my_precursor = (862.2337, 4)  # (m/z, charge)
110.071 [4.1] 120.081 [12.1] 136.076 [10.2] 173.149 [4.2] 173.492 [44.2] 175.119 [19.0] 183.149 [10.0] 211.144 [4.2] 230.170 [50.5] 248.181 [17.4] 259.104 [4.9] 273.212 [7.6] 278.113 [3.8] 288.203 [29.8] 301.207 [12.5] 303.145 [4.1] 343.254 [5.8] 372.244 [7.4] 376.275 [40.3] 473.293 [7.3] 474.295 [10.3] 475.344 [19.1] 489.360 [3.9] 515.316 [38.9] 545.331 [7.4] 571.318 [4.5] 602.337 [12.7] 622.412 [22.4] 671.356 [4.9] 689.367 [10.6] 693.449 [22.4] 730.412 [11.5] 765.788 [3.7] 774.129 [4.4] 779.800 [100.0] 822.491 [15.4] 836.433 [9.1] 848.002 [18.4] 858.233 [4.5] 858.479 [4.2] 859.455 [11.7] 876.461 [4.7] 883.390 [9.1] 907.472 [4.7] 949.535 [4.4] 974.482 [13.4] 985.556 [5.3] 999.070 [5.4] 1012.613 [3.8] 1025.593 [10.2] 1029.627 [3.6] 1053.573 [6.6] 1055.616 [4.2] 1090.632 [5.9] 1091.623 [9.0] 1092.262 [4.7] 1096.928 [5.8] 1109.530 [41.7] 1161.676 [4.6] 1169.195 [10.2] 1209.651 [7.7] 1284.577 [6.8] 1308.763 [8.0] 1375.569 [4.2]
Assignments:
120.08	Imm-F
136.08	Imm-Y
175.12	y1
183.15	internal PI-CO
211.14	internal PI
230.17	intact tag
273.21	a1
288.20	y2
301.21	b1
372.24	b2
473.29	b3
515.32	y7 2+
571.32	y5
602.34	b4
671.36	b5-H2O
689.37	b5
779.80	y19 3+
836.43	b6
848.00	y14 2+
876.46	b14 2+
907.47	b7
999.07	y16-NH3 2+
1029.63	y7
1053.57	b26 3+
1055.62	y17-NH3 2+
1109.53	b9
1169.20	y19 2+
ID: (+229.16)-AATESFASDPILYRPVAVALDTK(+229.16)GPEIR [probable, 90%]
Chemical formula: C150[13C]8H255N37[15N]2O46 | Mass error: +1.0 ppm | Share of listed intensity explained: 55% | Bond coverage: 13 of 27 | Species: Sus scrofa | Precursor neutral mass: 3444.906 Da

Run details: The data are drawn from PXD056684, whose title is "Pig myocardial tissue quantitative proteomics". The analysed material came from Sus scrofa domesticus. Sample details: strain: Large White; material: myocardial tissue. The digesting enzyme was trypsin. Tandem mass spectra were obtained on Orbitrap Fusion by means of HCD fragmentation.